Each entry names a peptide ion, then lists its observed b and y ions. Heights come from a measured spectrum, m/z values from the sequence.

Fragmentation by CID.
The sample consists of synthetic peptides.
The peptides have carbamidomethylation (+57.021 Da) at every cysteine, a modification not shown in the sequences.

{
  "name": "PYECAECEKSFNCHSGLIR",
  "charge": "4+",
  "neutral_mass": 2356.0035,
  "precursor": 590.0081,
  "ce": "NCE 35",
  "mz_array": [584.2259,656.6222,545.3406,536.5854,458.3085,633.9080,261.1234,904.4144,682.3995,750.2763,804.3745,390.1660,595.7904,552.2744,868.8958,579.5996,478.7402,550.1966,604.8973,1039.3496,659.8379,724.3592,838.3129,652.9152,758.2976,690.6099,842.4301,621.2337,421.7187,341.7034,440.2277,701.2761,401.2871,288.2030,201.1472,728.3046,956.4731,175.1190,483.2419,1048.9509,397.5294,910.3069,699.6364,228.1380,978.8691,1190.5735,319.4959,950.3584,1091.9531,368.5187,273.1739,1103.5415,1167.4446,1515.5879,1401.5449],
  "intensity_array": [1.000,0.673,0.479,0.230,0.223,0.188,0.183,0.167,0.144,0.143,0.136,0.136,0.109,0.102,0.098,0.082,0.073,0.072,0.072,0.064,0.062,0.061,0.055,0.054,0.053,0.050,0.046,0.043,0.035,0.035,0.034,0.032,0.028,0.027,0.026,0.022,0.021,0.020,0.020,0.017,0.015,0.013,0.013,0.013,0.012,0.010,0.009,0.009,0.006,0.005,0.005,0.004,0.004,0.003,0.001],
  "assignment": ["b9++","y16+++","y5","y13+++","y4","b15+++","b2","y15++","y6","b6","y13++","b3","y10++","y9++","y14++","y14+++","y8++","b4","b14+++","b8","y11++","y12++","b13++","b16+++","b12++","b17+++","y7","b5","y7++","y6++","y11+++","b11++","y3","y2","y3++","b18+++","y8","y1","y12+++","y17++","y10+++","b7","y17+++","y6+++","b16++","y10","y8+++","b15++","b18++","y9+++","y5++","y9","b9","b12","b11"]
}

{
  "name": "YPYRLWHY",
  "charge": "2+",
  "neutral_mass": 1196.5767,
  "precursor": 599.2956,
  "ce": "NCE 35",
  "mz_array": [508.7587,517.7640,879.4512,319.1401,937.4679,693.3719,580.2878,469.2376,505.2194,1016.5101,1034.5206,774.4045,618.3035,261.1234,440.2292,182.0812,424.1867,387.7059,347.1896,290.6476],
  "intensity_array": [1.000,0.695,0.248,0.117,0.064,0.064,0.040,0.037,0.036,0.031,0.025,0.025,0.014,0.013,0.013,0.007,0.005,0.004,0.001,0.001],
  "assignment": ["b7++","y7++","b6","y2","y6","b5","b4","y6++","y3","b7","y7","y5","y4","b2","b6++","y1","b3","y5++","b5++","b4++"]
}

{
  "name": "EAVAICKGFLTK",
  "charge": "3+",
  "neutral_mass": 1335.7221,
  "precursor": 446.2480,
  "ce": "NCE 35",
  "mz_array": [427.2336,483.7757,484.2766,519.2943,568.8284,545.2917,361.2445,565.3344,488.7497,347.2183,283.1708,508.3130,147.1128,415.2155,201.0870,300.1554,371.1925,248.1605,181.1259,604.3470,693.4294],
  "intensity_array": [1.000,0.530,0.530,0.482,0.083,0.082,0.061,0.049,0.041,0.036,0.030,0.029,0.018,0.015,0.015,0.012,0.012,0.011,0.007,0.006,0.002],
  "assignment": ["y7++","y8++","b5","y9++","y10++","b10++","y3","y5","b9++","y6++","y5++","y4","y1","b8++","b2","b3","b4","y2","y3++","y11++","y6"]
}

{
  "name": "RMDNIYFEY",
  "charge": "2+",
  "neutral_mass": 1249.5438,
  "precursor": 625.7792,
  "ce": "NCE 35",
  "mz_array": [940.4346,793.3661,1069.4772,535.2422,458.1922,311.1237,470.7209,517.2188,182.0812,630.3028,403.1758,397.1867,734.3396,288.1489,848.3825,963.4094,1094.4500,259.1130],
  "intensity_array": [1.000,0.968,0.889,0.691,0.403,0.352,0.242,0.232,0.123,0.102,0.051,0.042,0.029,0.016,0.011,0.006,0.006,0.004],
  "assignment": ["b7","b6","b8","b8++","y3","y2","b7++","b4","y1","b5","b3","b6++","y5","b2","y6","y7","y8","b4++"]
}

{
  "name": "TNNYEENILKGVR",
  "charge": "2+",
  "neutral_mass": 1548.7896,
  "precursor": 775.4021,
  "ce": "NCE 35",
  "mz_array": [667.8568,1057.6000,928.5574,331.2088,572.3879,459.3038,799.5148,1220.6633,685.4719,978.4163,610.8353,688.3463,751.2893,1375.6852,724.8782,1334.7063,493.2041,330.1408,622.2467,1091.5004,274.1874,865.3323,529.3036,1219.5953,1276.6168,343.2396,638.8120,400.2610],
  "intensity_array": [1.000,0.969,0.900,0.687,0.668,0.522,0.503,0.335,0.276,0.245,0.220,0.218,0.209,0.183,0.162,0.141,0.129,0.128,0.120,0.117,0.060,0.058,0.052,0.043,0.028,0.026,0.022,0.017],
  "assignment": ["y11++","y9","y8","y3","y5","y4","y7","y10","y6","b8","y10++","b12++","b6","b12","y12++","y11","b4","b3","b5","b9","y2","b7","y9++","b10","b11","y6++","b11++","y7++"]
}

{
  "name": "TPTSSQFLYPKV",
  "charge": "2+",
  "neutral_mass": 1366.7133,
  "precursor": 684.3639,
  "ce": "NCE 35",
  "mz_array": [506.2973,343.2340,1025.4939,633.8401,862.4305,981.5404,1068.5724,1169.6201,619.3813,766.4498,246.1812,585.3137,894.5084,602.2780,625.8244,387.1874,749.3464,1122.5466,474.2195,199.1077,300.1554,491.2738,1266.6729,1250.6416],
  "intensity_array": [1.000,0.946,0.661,0.416,0.391,0.233,0.204,0.176,0.160,0.153,0.151,0.148,0.103,0.058,0.041,0.035,0.034,0.026,0.026,0.021,0.017,0.015,0.006,0.003],
  "assignment": ["y4","y3","b9","y11++","b8","y8","y9","y10","y5","y6","y2","y10++","y7","b6","b11++","b4","b7","b10","b5","b2","b3","y8++","y11","b11"]
}

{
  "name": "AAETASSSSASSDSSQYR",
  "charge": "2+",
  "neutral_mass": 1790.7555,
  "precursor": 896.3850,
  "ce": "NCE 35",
  "mz_array": [929.3959,1087.4651,1348.5612,1174.4971,1000.4330,1261.5292,842.3639,863.3741,760.8266,755.3318,640.3049,825.3479,1419.5983,553.2729,338.1823,950.4061,792.3370,444.2089,1152.4651,1617.6511,710.3028,860.8665,1037.4382,705.3050,618.2729,1239.4972,1454.5878,531.2409,466.2408,1520.6459,1326.5292,674.7842,373.1718,587.7522,631.2682,544.2361,272.1241,1649.6885],
  "intensity_array": [1.000,0.820,0.656,0.642,0.525,0.476,0.459,0.286,0.265,0.260,0.254,0.211,0.183,0.150,0.136,0.133,0.123,0.120,0.117,0.100,0.096,0.094,0.091,0.090,0.082,0.074,0.073,0.069,0.045,0.035,0.034,0.031,0.029,0.015,0.014,0.009,0.003,0.003],
  "assignment": ["y8","y10","y13","y11","y9","y12","y7","b10","y15++","y6","y5","y16++","y14","y4","y2","b11","b9","b5","b13","b17","y14++","y17++","b12","b8","b7","b14","b16","b6","y3","y15","b15","y13++","b4","y11++","y12++","y10++","b3","y16"]
}